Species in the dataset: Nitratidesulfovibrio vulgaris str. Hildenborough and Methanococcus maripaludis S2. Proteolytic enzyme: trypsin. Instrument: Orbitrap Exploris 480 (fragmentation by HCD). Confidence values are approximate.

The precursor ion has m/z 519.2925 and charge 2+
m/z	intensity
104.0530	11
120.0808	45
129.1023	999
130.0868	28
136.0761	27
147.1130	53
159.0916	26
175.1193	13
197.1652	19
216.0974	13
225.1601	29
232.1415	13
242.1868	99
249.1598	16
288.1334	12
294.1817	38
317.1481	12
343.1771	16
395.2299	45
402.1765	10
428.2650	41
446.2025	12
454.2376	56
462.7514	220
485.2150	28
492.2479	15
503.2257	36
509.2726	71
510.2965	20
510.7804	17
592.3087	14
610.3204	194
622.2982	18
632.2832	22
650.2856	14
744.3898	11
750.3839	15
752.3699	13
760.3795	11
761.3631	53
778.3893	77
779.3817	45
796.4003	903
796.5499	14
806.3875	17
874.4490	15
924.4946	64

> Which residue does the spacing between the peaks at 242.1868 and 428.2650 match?
Here the gap is 186.0782, a match for tryptophan (W) with its residue mass of 186.0793.

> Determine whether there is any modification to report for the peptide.
No modification to report.

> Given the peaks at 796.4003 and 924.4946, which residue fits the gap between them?
With a residue mass of 128.0950, lysine (K) matches the gap of 128.0943.

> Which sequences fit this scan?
{"LKWTNTFK": 0.99}

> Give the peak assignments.
y1 at 147.1130, y2 at 294.1817, y3 at 395.2299, y4 at 509.2726, y5 at 610.3204, y6 at 796.4003, y7 at 924.4946, y7 2+ at 462.7514, b2 at 242.1868, b3 at 428.2650, y1-H2O at 129.1023, y1-NH3 at 130.0868, y4-NH3 at 492.2479, y5-H2O at 592.3087, y6-H2O at 778.3893, y7-NH3 2+ at 454.2376, b2-NH3 at 225.1601, b7-NH3 at 874.4490, parent-NH3 2+ at 510.7804, int. TN at 216.0974, int. WT at 288.1334, int. TNT at 317.1481, int. WTN at 402.1765, int. WTNT at 503.2257, immonium F at 120.0808, immonium W at 159.0916

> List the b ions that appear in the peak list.
b2 and b3.